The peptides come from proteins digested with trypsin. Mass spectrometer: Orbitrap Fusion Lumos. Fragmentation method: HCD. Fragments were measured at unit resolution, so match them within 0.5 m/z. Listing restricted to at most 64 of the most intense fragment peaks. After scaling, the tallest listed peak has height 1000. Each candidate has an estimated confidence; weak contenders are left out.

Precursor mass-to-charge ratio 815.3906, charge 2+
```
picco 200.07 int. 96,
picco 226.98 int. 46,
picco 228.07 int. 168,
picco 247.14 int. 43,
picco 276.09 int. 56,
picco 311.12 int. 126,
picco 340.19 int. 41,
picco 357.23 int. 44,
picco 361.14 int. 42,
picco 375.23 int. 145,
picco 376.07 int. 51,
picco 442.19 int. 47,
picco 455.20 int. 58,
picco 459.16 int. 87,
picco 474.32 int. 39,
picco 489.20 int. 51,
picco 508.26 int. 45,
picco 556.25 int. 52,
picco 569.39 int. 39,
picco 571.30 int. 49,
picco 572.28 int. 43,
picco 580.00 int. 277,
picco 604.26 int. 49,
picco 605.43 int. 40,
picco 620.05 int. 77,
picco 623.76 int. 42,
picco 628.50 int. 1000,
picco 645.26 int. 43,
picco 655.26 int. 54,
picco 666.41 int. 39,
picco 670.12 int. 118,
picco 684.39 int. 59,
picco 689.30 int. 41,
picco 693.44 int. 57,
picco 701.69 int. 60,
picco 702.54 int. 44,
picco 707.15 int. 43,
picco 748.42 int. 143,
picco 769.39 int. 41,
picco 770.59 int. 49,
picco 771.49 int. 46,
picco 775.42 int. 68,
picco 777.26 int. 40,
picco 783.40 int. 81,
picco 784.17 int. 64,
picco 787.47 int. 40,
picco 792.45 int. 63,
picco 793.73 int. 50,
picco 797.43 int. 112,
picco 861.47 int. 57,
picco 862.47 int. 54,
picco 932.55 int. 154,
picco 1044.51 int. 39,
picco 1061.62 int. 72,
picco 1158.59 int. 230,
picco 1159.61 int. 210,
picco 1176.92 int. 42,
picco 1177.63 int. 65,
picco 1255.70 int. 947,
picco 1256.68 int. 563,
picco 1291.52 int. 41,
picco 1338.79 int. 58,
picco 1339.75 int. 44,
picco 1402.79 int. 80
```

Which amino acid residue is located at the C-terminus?
That is arginine (R).

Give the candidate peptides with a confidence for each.
NIM[Oxidation]PPEAIQNAMER
Confidence in the match: 99%

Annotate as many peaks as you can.
a2 (200.07); b2 (228.07); b3-H2O (357.23); b3 (375.23); b3 13C (376.07); b4-NH3 (455.20); y4-NH3 (489.20); b5 (569.39); y10 2+ (580.00); y11 2+ (628.50); y6 (748.42); b7 (769.39); y7 (861.47); y8 (932.55); y9-NH3 (1044.51); y9 (1061.62); y10 (1158.59); y10 13C (1159.61); b11-H2O (1177.63); y11 (1255.70); y11 13C (1256.68); y12 (1402.79)

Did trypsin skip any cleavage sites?
No site was missed.

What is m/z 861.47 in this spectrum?
The peak at m/z 861.47 is the ion y7, which here means the last 7 residues (IQNAMER), charge 1+.

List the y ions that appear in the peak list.
y6, y7, y8, y9, y10, y11 and y12.

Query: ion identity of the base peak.
Assignment for m/z 628.50: y11 2+, i.e. the last 11 residues (PPEAIQNAMER), charge 2+.